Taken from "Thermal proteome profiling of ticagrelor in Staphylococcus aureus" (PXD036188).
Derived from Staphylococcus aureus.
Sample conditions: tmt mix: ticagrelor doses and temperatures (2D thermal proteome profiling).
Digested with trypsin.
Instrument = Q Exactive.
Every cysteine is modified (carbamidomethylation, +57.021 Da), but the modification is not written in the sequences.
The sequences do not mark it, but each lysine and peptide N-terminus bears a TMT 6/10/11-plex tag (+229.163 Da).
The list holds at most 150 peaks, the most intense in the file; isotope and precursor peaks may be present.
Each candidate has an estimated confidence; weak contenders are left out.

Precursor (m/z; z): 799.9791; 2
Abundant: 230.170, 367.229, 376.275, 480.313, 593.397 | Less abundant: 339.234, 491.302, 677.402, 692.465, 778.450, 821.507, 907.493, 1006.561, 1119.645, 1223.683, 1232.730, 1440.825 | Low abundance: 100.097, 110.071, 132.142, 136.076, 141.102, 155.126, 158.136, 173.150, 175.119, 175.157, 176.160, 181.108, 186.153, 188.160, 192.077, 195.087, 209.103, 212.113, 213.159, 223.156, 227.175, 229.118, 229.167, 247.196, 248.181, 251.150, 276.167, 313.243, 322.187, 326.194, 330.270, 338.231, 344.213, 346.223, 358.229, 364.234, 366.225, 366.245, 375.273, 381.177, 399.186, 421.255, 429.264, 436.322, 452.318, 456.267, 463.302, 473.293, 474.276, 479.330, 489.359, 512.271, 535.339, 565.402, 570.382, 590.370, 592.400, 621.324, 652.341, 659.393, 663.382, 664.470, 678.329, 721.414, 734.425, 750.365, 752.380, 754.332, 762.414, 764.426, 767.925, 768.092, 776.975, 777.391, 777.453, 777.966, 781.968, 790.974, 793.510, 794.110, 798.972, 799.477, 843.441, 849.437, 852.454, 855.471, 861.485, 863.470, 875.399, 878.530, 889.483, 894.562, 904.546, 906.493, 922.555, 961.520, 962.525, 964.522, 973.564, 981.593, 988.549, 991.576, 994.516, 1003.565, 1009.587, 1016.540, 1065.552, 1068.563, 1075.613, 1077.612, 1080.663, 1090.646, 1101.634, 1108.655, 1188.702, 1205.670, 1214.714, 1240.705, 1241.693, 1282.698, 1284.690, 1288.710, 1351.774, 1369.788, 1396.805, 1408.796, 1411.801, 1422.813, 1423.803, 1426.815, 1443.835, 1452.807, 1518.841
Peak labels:
m/z 376.28: y1 +K
m/z 491.30: y2 +D
m/z 590.37: y3 +V
m/z 677.40: y4 +S
m/z 778.45: y5 +T
m/z 907.49: y6 +E
m/z 1006.56: y7 +V
m/z 1119.65: y8 +L
m/z 1232.73: y9 +L
m/z 367.23: b1 +H
m/z 480.31: b2 +L
m/z 593.40: b3 +L
m/z 692.47: b4 +V
m/z 821.51: b5 +E
m/z 922.56: b6 +T
m/z 1009.59: b7 +S
m/z 1108.66: b8 +V
m/z 1223.68: b9 +D
m/z 473.29: y2-18
m/z 474.28: y2-17
m/z 659.39: y4-18
m/z 889.48: y6-18
m/z 988.55: y7-18
m/z 1101.63: y8-18
m/z 1214.71: y9-18
m/z 904.55: b6-18
m/z 991.58: b7-18
m/z 1090.65: b8-18
m/z 1205.67: b9-18
m/z 339.23: a1
m/z 452.32: a2
m/z 565.40: a3
m/z 664.47: a4
m/z 793.51: a5
m/z 894.56: a6
m/z 981.59: a7
m/z 1080.66: a8
m/z 790.97: parent-18(2+)
m/z 213.16: internal LV
m/z 227.18: internal LL
m/z 229.12: internal VE
m/z 110.07: Imm-H
m/z 230.17: intact tag
Suggested sequence: HLLVETSVDK
ID confidence: 0.99
Next best: none close
PTMs: only the fixed ones | Molecular formula: C66[13C]8H125N15[15N]2O21 | Precursor mass error: -0.5 ppm | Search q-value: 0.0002